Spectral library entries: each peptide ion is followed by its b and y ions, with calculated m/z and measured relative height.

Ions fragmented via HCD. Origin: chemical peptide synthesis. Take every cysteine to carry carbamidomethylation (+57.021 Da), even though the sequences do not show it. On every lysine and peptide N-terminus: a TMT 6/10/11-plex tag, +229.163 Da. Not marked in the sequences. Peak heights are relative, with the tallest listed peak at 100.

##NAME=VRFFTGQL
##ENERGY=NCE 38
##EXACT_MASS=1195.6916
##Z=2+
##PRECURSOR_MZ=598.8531
mz                    Relative intensity    Ion
132.1019              21                    y1
260.1605              8                     y2
317.1819              4                     y3
329.2386              11                    b1
390.2419              13                    b4++
440.7657              13                    b5++
469.2765              30                    b6++
485.3397              11                    b2
533.3058              100                   b7++
632.4081              4                     b3
779.4766              7                     b4
868.4676              9                     y7
880.5242              12                    b5
937.5457              24                    b6
1065.6042             10                    b7
//

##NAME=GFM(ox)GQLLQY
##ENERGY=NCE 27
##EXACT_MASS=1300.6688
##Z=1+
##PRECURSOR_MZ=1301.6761
mz                    Relative intensity    Ion
287.1917              3                     b1
310.1397              1                     y2
434.2601              11                    b2
581.2955              18                    b3
638.3170              7                     b4
766.3755              42                    b5
868.4233              3                     y7
879.4596              73                    b6
992.5436              100                   b7
1015.4918             2                     y8
1120.6022             90                    b8
//

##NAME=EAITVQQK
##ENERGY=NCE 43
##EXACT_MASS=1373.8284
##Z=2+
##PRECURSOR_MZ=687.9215
mz                    Relative intensity    Ion
359.2128              90                    b1
376.2757              56                    y1
430.2499              100                   b2
504.3343              33                    y2
543.3340              61                    b3
632.3929              33                    y3
644.3817              60                    b4
731.4613              18                    y4
743.4501              20                    b5
832.5090              14                    y5
871.5087              13                    b6
945.5930              7                     y6
999.5672              5                     b7
1016.6302             8                     y7
//

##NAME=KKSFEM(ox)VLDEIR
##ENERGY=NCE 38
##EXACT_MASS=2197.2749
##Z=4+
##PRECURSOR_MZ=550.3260
mz                    Relative intensity    Ion
175.1190              48                    y1
288.2030              100                   y2
294.2177              5                     b1++
315.5669              6                     b2+++
323.1819              1                     y5++
344.5775              7                     b3+++
393.6003              12                    b4+++
417.2456              39                    y3
436.6145              72                    b5+++
472.8466              1                     b2++
485.6263              32                    b6+++
516.3627              2                     b3++
518.6491              13                    b7+++
532.2725              32                    y4
556.3438              4                     b8+++
589.8969              5                     b4++
594.6862              12                    b9+++
637.7003              5                     b10+++
645.3566              33                    y5
654.4182              31                    b5++
727.9359              8                     b6++
744.4250              12                    y6
777.4700              2                     b7++
891.5256              2                     b9++
//

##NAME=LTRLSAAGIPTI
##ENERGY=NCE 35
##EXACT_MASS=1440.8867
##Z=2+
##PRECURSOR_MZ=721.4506
mz                    Relative intensity    Ion
132.1019              1                     y1
233.1496              29                    y2
330.2024              100                   y3
343.2543              4                     b1
436.2818              2                     b6++
443.2864              2                     y4
471.8003              6                     b7++
499.8033              5                     y10++
500.3079              51                    y5
556.8531              81                    b9++
600.4031              2                     b3
605.3795              26                    b10++
655.9033              33                    b11++
800.5192              1                     b5
871.5563              2                     b6
942.5934              4                     b7
998.5993              4                     y10
999.6149              33                    b8
1099.6470             3                     y11
1112.6989             76                    b9
1310.7993             1                     b11
//

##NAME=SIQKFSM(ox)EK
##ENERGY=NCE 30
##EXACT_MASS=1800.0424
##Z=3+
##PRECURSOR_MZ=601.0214
mz                    Relative intensity    Ion
317.2022              40                    b1
376.2757              80                    y1
430.2863              40                    b2
458.3050              80                    b4++
505.3183              40                    y2
531.8392              100                   b5++
558.3448              40                    b3
575.3552              100                   b6++
622.3597              20                    y6++
652.3537              20                    y3
686.3890              40                    y7++
713.3942              40                    b8++
739.3857              40                    y4
742.9310              40                    y8++
//

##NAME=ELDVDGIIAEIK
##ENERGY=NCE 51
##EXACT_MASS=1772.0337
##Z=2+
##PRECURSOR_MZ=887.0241
mz                    Relative intensity    Ion
359.2128              84                    b1
376.2757              25                    y1
472.2969              21                    b2
489.3598              9                     y2
587.3238              100                   b3
618.4024              4                     y3
686.3922              9                     b4
689.4395              3                     y4
801.4192              35                    b5
858.4406              33                    b6
971.5247              5                     b7
1084.6088             1                     b8
//

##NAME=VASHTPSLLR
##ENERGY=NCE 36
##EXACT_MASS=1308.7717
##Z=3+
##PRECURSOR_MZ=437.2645
mz                    Relative intensity    Ion
175.1190              28                    y1
288.2030              5                     y2
293.1896              12                    y5++
312.6870              19                    b4++
329.2386              15                    b1
363.2108              14                    b5++
400.2757              35                    b2
401.2871              12                    y3
487.3078              100                   b3
488.3191              45                    y4
568.3373              10                    b9++
585.3719              93                    y5
624.3667              11                    b4
686.4196              9                     y6
//

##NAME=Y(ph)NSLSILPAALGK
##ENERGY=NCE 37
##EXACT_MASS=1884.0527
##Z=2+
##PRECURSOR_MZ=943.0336
mz                    Relative intensity    Ion
376.2757              21                    y1
433.2972              46                    y2
473.1999              16                    b1
546.3813              24                    y3
587.2428              13                    b2
617.4184              18                    y4
674.2748              13                    b3
688.4555              7                     y5
785.5082              100                   y6
787.3589              16                    b4
874.3909              18                    b5
898.5923              28                    y7
987.4750              15                    b6
1011.6764             6                     y8
1098.7084             11                    y9
1100.5591             31                    b7
1211.7925             3                     y10
1268.6489             3                     b9
1298.8245             2                     y11
1339.6860             2                     b10
1412.8674             2                     y12
1452.7701             2                     b11
//

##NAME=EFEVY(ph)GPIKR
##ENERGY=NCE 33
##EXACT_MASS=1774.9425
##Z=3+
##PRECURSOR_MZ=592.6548
mz                    Relative intensity    Ion
175.1190              94                    y1
266.6920              61                    y2++
323.2341              4                     y3++
359.2128              48                    b1
371.7605              26                    y4++
400.2712              16                    y5++
506.2812              22                    b2
521.7860              18                    y6++
532.3768              4                     y2
571.3203              100                   y7++
635.3238              90                    b3
635.8416              13                    y8++
709.3757              72                    y9++
734.3922              58                    b4
799.5352              5                     y5
801.4227              94                    b9++
977.4219              13                    b5
1034.4434             23                    b6
1244.5802             6                     b8
//